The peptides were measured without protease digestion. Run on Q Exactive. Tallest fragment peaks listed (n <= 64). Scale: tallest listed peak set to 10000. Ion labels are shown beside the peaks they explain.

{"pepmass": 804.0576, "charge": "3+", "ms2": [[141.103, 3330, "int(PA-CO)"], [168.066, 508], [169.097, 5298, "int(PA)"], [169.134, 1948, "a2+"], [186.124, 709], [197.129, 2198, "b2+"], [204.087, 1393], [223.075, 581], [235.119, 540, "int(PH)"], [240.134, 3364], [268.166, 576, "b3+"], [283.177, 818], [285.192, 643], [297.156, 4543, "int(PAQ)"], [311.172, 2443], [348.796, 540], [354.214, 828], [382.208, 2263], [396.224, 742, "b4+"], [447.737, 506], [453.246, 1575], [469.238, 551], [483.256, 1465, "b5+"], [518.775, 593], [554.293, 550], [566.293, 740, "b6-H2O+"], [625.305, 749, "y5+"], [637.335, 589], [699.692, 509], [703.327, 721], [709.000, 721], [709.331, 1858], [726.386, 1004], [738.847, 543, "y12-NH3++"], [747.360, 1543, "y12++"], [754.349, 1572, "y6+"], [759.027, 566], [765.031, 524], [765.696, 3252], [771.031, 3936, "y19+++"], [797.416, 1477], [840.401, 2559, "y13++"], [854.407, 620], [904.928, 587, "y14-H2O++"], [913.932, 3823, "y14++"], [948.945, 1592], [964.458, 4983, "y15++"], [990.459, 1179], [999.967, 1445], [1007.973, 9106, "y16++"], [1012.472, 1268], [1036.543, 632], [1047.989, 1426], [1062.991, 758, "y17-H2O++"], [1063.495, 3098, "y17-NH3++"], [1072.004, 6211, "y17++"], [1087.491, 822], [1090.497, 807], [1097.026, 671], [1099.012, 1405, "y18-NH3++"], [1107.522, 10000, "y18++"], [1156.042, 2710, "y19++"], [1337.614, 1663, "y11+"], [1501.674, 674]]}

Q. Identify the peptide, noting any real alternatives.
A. VPAQSTFWRPQTQEERPHDT
Confidence: very high
Other possibilities: none